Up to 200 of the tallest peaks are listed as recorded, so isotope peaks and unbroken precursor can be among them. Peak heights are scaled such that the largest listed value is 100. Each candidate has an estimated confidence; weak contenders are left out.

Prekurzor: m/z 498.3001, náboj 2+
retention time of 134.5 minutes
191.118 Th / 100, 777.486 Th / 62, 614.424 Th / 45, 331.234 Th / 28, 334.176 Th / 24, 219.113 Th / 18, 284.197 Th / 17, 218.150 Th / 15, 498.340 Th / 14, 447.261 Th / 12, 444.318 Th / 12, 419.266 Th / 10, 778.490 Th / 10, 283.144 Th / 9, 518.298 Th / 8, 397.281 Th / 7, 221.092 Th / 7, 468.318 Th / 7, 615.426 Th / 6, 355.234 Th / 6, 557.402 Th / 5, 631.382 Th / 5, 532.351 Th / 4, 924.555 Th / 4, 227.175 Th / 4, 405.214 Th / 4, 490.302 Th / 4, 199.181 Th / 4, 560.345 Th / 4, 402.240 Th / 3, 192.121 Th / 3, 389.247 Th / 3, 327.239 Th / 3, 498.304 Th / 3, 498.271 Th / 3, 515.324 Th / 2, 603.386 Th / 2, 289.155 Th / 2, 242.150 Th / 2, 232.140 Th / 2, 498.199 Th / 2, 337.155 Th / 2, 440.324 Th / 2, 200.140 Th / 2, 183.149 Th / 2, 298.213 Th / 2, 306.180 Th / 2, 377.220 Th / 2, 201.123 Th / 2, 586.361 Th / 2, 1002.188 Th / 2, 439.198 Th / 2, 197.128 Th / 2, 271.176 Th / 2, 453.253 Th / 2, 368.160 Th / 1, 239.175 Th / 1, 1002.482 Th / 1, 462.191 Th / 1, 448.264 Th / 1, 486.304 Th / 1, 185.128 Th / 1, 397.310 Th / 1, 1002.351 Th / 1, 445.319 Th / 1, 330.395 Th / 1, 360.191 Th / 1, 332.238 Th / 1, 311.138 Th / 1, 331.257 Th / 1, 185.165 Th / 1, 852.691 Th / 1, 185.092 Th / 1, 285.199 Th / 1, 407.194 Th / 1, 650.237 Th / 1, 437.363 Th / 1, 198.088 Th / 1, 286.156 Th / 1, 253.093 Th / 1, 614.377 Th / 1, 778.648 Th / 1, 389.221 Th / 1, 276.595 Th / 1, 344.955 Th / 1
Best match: AFYGLILAK (99%)
Calculated mass: 994.5852 Da | Matched intensity: 75% | Bond coverage: 7 of 8 | Species: Chlorobaculum tepidum | Precursor neutral mass: 994.586 Da | Residues the ladder does not order: A8-K9
What each peak is: 185.128 int(LA); 191.118 a2; 192.121 a2 M+1; 199.181 int(LI-CO); 200.140 y2-H2O; 201.123 y2-NH3; 218.150 y2; 219.113 b2; 221.092 int(YG); 227.175 int(LI); 283.144 int(FY-CO); 284.197 int(GLI); 285.199 int(GLI) M+1; 298.213 int(ILA); 311.138 int(FY); 331.234 y3; 332.238 y3 M+1; 334.176 int(YGL); 368.160 int(FYG); 389.247 y7²⁺; 397.281 int(GLIL); 439.198 b4; 444.318 y4; 445.319 y4 M+1; 447.261 int(YGLI); 448.264 int(YGLI) M+1; 557.402 y5; 614.424 y6; 615.426 y6 M+1; 777.486 y7; 778.490 y7 M+1; 924.555 y8

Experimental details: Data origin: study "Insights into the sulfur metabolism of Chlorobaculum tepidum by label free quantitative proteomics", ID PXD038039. Organism(s): Chlorobaculum tepidum TLS. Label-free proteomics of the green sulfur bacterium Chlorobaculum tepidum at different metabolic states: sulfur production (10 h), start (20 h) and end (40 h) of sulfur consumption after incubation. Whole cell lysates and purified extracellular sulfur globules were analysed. Conditions of this sample: material: whole cell lysate; time: 20 hours post incubation. Digestion was done with trypsin. Peptides were fragmented with HCD.